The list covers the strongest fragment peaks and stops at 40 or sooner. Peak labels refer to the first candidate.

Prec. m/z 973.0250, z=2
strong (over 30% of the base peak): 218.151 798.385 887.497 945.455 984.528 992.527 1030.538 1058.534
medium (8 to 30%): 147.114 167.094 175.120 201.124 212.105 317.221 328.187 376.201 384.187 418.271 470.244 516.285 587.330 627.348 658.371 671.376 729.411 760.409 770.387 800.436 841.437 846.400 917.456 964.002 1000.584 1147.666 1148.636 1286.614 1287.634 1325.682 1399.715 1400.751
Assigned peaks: 147.114 y1; 218.151 y2; 317.221 y3; 418.271 y4; 887.497 y8; 1000.584 y9; 1147.666 y10; 671.376 y11++; 328.187 b3; 798.385 b6; 945.455 b7; 1058.534 b8; 1286.614 b10; 1399.715 b11; 201.124 y2-NH3; 800.436 y13-H2O++; 770.387 a6; 917.456 a7; 1030.538 a8; 964.002 p-H2O++; 470.244 internal-PMLQ
Best candidate: VLDFEH(cam)FLPMLQTVAK - 85% / something unlisted - 15%
Mods: carbamidomethylation on H6
Formula: C91H141N21O24S
Monoisotopic mass: 1944.0179 Da
Cleavages seen: 11 of 15
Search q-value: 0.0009
Measured neutral mass: 1944.035 Da

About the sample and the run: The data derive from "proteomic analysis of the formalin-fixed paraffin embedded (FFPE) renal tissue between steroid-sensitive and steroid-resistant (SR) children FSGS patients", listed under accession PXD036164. organism=Homo sapiens. Sample details: material: kidney biopsy, formalin-fixed paraffin-embedded; clinical group: focal segmental glomerulosclerosis (children). The proteins were cleaved with trypsin. Data were collected with HCD fragmentation on Q Exactive HF.